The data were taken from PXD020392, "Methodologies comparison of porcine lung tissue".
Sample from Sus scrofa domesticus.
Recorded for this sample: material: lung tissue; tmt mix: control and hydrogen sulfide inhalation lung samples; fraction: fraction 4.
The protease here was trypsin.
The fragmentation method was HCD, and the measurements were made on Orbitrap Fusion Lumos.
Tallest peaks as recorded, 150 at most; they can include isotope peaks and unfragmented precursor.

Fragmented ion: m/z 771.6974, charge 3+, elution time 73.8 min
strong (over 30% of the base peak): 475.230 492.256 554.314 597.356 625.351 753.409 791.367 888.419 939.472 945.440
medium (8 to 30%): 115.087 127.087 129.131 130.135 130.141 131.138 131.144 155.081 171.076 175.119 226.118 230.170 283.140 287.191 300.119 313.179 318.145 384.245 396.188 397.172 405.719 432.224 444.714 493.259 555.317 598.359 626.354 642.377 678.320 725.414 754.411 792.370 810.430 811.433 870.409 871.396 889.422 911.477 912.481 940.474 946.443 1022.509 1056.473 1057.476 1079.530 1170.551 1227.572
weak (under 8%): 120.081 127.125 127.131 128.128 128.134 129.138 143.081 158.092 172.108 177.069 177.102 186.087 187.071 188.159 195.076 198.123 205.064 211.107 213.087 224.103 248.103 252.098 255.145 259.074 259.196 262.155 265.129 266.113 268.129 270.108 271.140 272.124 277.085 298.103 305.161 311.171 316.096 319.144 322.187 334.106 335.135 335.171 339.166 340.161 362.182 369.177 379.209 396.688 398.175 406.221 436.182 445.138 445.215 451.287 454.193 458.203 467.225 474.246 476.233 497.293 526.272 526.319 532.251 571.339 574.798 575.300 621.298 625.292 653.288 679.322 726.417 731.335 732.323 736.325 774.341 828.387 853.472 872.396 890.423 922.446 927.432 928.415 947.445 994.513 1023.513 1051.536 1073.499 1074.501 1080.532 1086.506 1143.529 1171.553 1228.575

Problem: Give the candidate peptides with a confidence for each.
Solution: (tmt)-GPP(ox)GAQGEM(ox)GPQGPP(ox)GEP(ox)GFR
Probability: 90%
Runners-up: none in contention

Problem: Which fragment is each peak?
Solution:
120.081 F immonium
127.087 int. GP-CO
127.125 reporter
127.131 reporter
128.128 reporter
128.134 reporter
129.131 reporter
129.138 reporter
130.135 reporter
130.141 reporter
131.138 reporter
131.144 reporter
143.081 int. P(ox)G-CO
155.081 int. GP
158.092 y1-NH3
171.076 int. P(ox)G
175.119 y1
177.069 int. M(ox)G-CO
186.087 int. QG
187.071 int. GE
198.123 int. PQ-CO
205.064 int. M(ox)G
211.107 int. PP(ox)
226.118 int. PQ
230.170 whole tag
259.074 int. EM(ox)-H2O
259.196 a1
268.129 int. PP(ox)G
277.085 int. EM(ox)
283.140 int. GPQ
287.191 b1
300.119 int. P(ox)GE
305.161 y2-NH3
316.096 int. GEM(ox)-H2O
318.145 int. P(ox)GF
322.187 y2
334.106 int. GEM(ox)
339.166 int. PP(ox)GA
340.161 int. GPQG
362.182 y3-NH3
379.209 y3
384.245 b2
396.188 y7++
396.688 y7++ isotope
397.172 int. PP(ox)GE
398.175 int. PP(ox)GE isotope
444.714 y8++
445.215 y8++ isotope
467.225 int. PP(ox)GAQ
474.246 y4-H2O
475.230 y4-NH3
476.233 y4-NH3 isotope
492.256 y4
493.259 y4 isotope
497.293 b3
526.319 a4
554.314 b4
555.317 b4 isotope
597.356 a5
598.359 a5 isotope
621.298 y5
625.351 b5
626.354 b5 isotope
678.320 y6
679.322 y6 isotope
725.414 a6
726.417 a6 isotope
753.409 b6
754.411 b6 isotope
774.341 y7-NH3
791.367 y7
792.370 y7 isotope
810.430 b7
811.433 b7 isotope
870.409 y8-H2O
871.396 y8-NH3
872.396 y8-NH3 isotope
888.419 y8
889.422 y8 isotope
890.423 y8 2nd isotope
911.477 a8
912.481 a8 isotope
922.446 b8-NH3
927.432 y9-H2O
928.415 y9-NH3
939.472 b8
940.474 b8 isotope
945.440 y9
946.443 y9 isotope
947.445 y9 2nd isotope
1022.509 b9-CH4SO
1023.513 b9-CH4SO isotope
1056.473 y10-NH3
1057.476 y10-NH3 isotope
1073.499 y10
1074.501 y10 isotope
1079.530 b10-CH4SO
1080.532 b10-CH4SO isotope
1086.506 b9
1143.529 b10
1170.551 y11
1171.553 y11 isotope
1227.572 y12
1228.575 y12 isotope

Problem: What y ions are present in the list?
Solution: y1, y2, y3, y4, y5, y6, y7, y8, y9, y10, y11 and y12.

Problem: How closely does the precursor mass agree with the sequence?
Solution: Expected m/z 771.6971; deviation +0.4 ppm.